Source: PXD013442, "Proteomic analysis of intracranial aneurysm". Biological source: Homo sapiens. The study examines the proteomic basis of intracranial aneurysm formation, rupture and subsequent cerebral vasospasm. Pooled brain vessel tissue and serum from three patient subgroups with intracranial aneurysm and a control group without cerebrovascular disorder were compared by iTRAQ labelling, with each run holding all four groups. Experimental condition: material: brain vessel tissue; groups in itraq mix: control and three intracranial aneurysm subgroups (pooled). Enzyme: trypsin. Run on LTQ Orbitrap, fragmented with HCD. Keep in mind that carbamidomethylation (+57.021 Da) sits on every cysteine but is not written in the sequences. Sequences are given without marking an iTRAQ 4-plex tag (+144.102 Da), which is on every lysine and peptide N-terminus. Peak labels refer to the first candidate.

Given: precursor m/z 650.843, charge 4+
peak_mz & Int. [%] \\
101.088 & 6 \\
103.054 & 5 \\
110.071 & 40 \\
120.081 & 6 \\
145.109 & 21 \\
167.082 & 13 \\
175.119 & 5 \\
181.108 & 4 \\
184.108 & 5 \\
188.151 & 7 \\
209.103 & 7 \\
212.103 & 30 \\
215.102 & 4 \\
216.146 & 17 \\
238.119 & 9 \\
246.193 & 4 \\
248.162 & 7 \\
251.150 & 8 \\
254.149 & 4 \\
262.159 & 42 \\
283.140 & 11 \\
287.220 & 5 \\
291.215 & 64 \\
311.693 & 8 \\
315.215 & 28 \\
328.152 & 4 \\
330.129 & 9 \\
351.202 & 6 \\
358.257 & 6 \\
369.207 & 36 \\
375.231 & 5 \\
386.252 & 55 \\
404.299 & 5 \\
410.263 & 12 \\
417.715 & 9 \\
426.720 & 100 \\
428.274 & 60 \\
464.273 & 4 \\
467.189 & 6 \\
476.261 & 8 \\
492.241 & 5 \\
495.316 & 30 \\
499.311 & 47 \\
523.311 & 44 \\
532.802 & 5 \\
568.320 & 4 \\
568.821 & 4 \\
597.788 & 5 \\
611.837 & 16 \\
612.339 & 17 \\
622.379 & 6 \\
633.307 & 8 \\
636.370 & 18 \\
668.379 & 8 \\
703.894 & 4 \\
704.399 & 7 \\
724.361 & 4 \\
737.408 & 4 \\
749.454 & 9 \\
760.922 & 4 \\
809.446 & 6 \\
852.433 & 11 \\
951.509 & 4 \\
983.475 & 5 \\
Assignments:
immonium H: 110.071
cleaved tag: 145.109
int(AH-CO): 181.108
int(PN-CO): 184.108
a1: 188.151
int(AH): 209.103
int(PN): 212.103
int(VD): 215.102
b1: 216.146
int(LH): 251.150
b4++: 262.159
int(PNA): 283.140
a2: 287.220
y1: 291.215
b5++: 311.693
b2: 315.215
int(VDD): 330.129
a3: 358.257
b6++: 369.207
y5++: 375.231
b3: 386.252
y2-H2O: 410.263
b7-H2O++: 417.715
b7++: 426.720
y2: 428.274
int(HVDD): 467.189
y7++: 476.261
b8++: 492.241
a4: 495.316
y3: 499.311
b4: 523.311
y8++: 532.802
y9++: 568.320
y9++ 13C: 568.821
b10++: 597.788
y10++: 611.837
y10++ 13C: 612.339
b5: 622.379
b11++: 633.307
y4: 636.370
y11++: 668.379
y12++: 703.894
y12++ 13C: 704.399
b13-H2O++: 724.361
b6: 737.408
y5: 749.454
y13++: 760.922
y14++: 809.446
b7: 852.433
y7: 951.509
b8: 983.475
Ranking:
- AVAHVDDMPNALSALSDLHAHK (99%)
Formula: C107[13C]6H182N32[15N]2O34S
Share of listed intensity explained: 92%
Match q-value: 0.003
Measured neutral mass: 2599.343 Da
Specificity: one end was not made by the enzyme
Order taken from the database: S16-D17